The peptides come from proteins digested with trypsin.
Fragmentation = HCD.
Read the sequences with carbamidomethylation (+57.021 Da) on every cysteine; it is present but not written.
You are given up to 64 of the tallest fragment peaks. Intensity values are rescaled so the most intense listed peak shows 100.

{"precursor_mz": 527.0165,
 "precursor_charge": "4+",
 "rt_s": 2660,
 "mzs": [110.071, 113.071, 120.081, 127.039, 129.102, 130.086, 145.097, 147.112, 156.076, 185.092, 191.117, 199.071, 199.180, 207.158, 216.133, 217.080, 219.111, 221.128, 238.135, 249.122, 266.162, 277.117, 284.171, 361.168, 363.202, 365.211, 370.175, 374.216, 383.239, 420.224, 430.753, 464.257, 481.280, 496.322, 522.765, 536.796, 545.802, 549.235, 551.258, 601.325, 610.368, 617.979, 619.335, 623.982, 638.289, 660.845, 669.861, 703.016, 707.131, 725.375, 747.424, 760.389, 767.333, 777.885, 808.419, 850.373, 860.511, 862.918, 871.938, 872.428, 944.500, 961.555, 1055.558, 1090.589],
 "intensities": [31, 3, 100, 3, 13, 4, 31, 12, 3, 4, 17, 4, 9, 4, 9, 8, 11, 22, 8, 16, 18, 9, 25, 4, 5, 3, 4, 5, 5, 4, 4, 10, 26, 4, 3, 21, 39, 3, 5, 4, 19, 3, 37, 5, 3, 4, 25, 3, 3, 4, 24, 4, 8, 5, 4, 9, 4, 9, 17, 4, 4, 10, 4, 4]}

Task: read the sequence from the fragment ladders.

In neutral form, the 4+ precursor at m/z 527.0165 has a mass of 2104.037 Da.

Take water plus a proton (19.018) as the start and read the y series from the C-terminus:
y1 147.112: +128.094 = K
y2 284.171: +137.059 = H
y3 383.239: +99.068 = V
y4 496.322: +113.083 = L/I
y5 610.368: +114.046 = N
y6 747.424: +137.056 = H
y7 860.511: +113.087 = L/I
y8 961.555: +101.044 = T
y9 1090.589: +129.034 = E
Subtract the last y ion from the whole peptide (MH+): 1014.46 = a stretch of undetermined residues

Reading from the N-terminal end, the b series starts at a proton (1.007):
b2 219.111: +218.104 = tentatively A + F, order unknown
b(n) 551.258: +332.147 = a stretch of undetermined residues
b(n) 638.289: +87.031 = S
b(n) 767.333: +129.044 = E

The complement of y 1090.589 lies 248.13 from b 767.333: tentatively F + T, order unknown

Together the steps give (218.104 Da)(332.147 Da)SE(248.13 Da)ETLHNLVHK, with each open stretch written as its mass. I and L are not distinguished.

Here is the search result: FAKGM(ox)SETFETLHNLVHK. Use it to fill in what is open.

- FA: calculated 218.106, observed 218.104
- KGM(ox): calculated 332.152, observed 332.147
- TF: calculated 248.116, observed 248.13
Peptide mass: 2104.041 Da (calculated).

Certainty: 0.99
Assigned peaks: 120.08 -> Imm-F, 545.80 -> y9^2, 619.34 -> y10^2, 110.07 -> Imm-H, 481.28 -> y8^2, 284.17 -> y2, 669.86 -> y11^2, 747.42 -> y6, 221.13 -> int(TF-CO), 536.80 -> y9-H2O^2, 610.37 -> y5, 266.16 -> y2-H2O, 191.12 -> a2, 249.12 -> int(TF), 129.10 -> y1-H2O, 147.11 -> y1, 219.11 -> b2, 961.56 -> y8, 464.26 -> int(HNLV), 277.12 -> int(FE), 850.37 -> b8-H2O, 767.33 -> b7, 217.08 -> int(SE), 383.24 -> y3, 374.22 -> y6^2, 777.89 -> y13^2, 551.26 -> b5, 725.38 -> y12-H2O^2, 860.51 -> y7, 130.09 -> y1-NH3, 430.75 -> y7^2, 660.85 -> y11-H2O^2, 1090.59 -> y9, 199.07 -> int(SE-H2O), 496.32 -> y4, 522.77 -> prec-NH3^4, 638.29 -> b6